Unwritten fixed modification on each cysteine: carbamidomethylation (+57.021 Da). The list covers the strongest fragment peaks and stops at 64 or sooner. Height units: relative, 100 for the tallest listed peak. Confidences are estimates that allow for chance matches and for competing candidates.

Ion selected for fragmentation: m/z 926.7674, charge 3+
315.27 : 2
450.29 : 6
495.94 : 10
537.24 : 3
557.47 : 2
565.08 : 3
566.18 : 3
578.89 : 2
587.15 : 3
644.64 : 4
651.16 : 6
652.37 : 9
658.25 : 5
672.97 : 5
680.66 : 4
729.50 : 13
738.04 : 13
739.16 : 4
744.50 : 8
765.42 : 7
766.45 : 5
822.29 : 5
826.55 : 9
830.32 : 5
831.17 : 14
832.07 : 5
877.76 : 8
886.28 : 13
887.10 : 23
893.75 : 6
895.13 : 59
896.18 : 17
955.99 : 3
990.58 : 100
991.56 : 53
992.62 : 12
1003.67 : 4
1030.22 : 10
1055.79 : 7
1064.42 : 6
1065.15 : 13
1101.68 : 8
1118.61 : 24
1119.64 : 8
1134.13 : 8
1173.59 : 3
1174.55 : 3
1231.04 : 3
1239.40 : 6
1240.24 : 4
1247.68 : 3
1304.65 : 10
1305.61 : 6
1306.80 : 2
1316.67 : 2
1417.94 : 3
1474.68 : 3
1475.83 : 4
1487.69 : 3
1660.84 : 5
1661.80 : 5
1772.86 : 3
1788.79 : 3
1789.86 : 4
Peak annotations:
y4: 450.29
y6 +SD: 652.37
y7 +L: 765.42
y9 +PQ: 990.58
y9++: 495.94
y10 +Q: 1118.61
y11 +W: 1304.65
y15: 1772.86
y15++: 887.10
y22++: 1239.40
y22+++: 826.55
b11: 1247.68
b13 +NL: 1474.68
b13++: 738.04
b14 +W: 1660.84
b14++: 831.17
b15 +Q: 1788.79
b15++: 895.13
y10-NH3: 1101.68
y9 isotope: 991.56
y10 isotope: 1119.64
y11 isotope: 1305.61
b13 isotope: 1475.83
b14 isotope: 1661.80
Rank 1: WDPDHPGSNQLNLWQPQLSDSSTR (99%)
Elemental formula: C120H176N36O41
Explained intensity: 64%
Bonds covered: 9 of 23
Protein match: Spermidine/spermine N(1)-acetyltransferase-like protein 1 (Satl1, Q9D5N8)
Location: 206-229
Precursor neutral mass: 2777.280 Da
Order not fixed by the main ion series: W1-D2, P3-N9, Q10-L11, N12-L13, P16-Q17, S19-D20, S21-R24

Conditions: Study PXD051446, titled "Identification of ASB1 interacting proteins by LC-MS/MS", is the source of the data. Organism(s): Mus musculus. Experimental condition: material: testis; treatment: anti-ASB1 immunoprecipitation; extract: immunoprecipitate, in-gel tryptic digest. Peptides were generated by digestion with trypsin. Data acquired on LTQ Orbitrap Velos. Expect fragment mass errors of up to 0.5 m/z.